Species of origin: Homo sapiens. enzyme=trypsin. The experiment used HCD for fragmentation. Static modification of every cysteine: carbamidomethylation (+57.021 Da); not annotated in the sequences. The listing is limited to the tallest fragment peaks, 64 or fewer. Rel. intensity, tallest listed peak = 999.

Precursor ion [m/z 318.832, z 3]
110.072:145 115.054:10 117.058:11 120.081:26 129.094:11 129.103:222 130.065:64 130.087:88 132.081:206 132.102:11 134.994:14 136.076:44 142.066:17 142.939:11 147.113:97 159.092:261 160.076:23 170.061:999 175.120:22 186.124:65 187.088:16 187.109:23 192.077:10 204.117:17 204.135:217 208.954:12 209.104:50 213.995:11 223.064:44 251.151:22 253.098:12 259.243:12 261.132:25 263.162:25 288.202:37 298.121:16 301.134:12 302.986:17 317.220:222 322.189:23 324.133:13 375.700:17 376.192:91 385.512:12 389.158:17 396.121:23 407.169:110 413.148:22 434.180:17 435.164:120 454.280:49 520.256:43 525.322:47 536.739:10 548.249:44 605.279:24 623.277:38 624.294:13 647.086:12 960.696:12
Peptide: WQDAHLGK
Conf.: 0.99
Modifications: none; Elemental formula: C43H63N13O12; Theoretical neutral mass: 953.4719 Da; Protein match: DNA-directed RNA polymerase I subunit RPA1 (POLR1A, O95602); Position in protein: 846-853; Species: Homo sapiens; Measured neutral mass: 953.474 Da; Order not shown by the fragments: W1-D3
Peaks accounted for:
- 110.07: H immonium
- 129.10: y1-H2O
- 130.09: y1-NH3
- 147.11: y1
- 159.09: W immonium
- 186.12: y2-H2O
- 187.11: y2-NH3
- 204.14: y2
- 263.16: y5++
- 298.12: b2-NH3
- 317.22: y3
- 322.19: internal AHL
- 324.13: internal DAH
- 375.70: y7-H2O++
- 376.19: y7-NH3++
- 413.15: b3-NH3
- 454.28: y4
- 525.32: y5